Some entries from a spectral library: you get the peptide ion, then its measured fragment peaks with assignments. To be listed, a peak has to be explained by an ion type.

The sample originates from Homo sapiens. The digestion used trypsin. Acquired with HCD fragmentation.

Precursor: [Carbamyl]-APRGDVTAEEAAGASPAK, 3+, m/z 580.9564
115.051=12 <b1>
115.087=5 <internal AA-CO>
129.103=10 <y1-H2O>
130.087=6 <y1-NH3>
143.082=5 <internal AA>
147.113=18 <y1>
155.082=5 <internal TA-H2O>
169.098=7 <internal PA>
173.092=15 <internal TA>
185.093=3 <internal SP>
200.103=3 <internal AAG>
201.087=32 <internal AE>
218.151=10 <y2>
231.098=4 <internal EE-CO>
241.082=14 <internal EE-H2O>
256.130=4 <internal ASP>
259.093=27 <internal EE>
284.125=3 <internal TAE-H2O>
297.192=7 <y3-H2O>
302.136=8 <internal TAE>
312.119=10 <internal AEE-H2O>
315.203=75 <y3>
330.130=13 <internal AEE>
402.236=34 <y4>
431.178=4 <internal TAEE>
473.273=15 <y5>
512.288=5 <y6-H2O>
530.294=100 <y6>
540.253=20 <b5>
583.322=4 <y7-H2O>
601.331=79 <y7>
639.322=36 <b6>
672.369=52 <y8>
722.359=32 <b7-H2O>
740.371=45 <b7>
783.409=16 <y9-H2O>
801.412=26 <y9>
811.407=69 <b8>
912.448=8 <y10-H2O>
923.426=3 <b9-NH3>
930.454=13 <y10>
940.450=50 <b9>
1001.498=4 <y11>
1069.493=15 <b10>
Assignment confidence: very high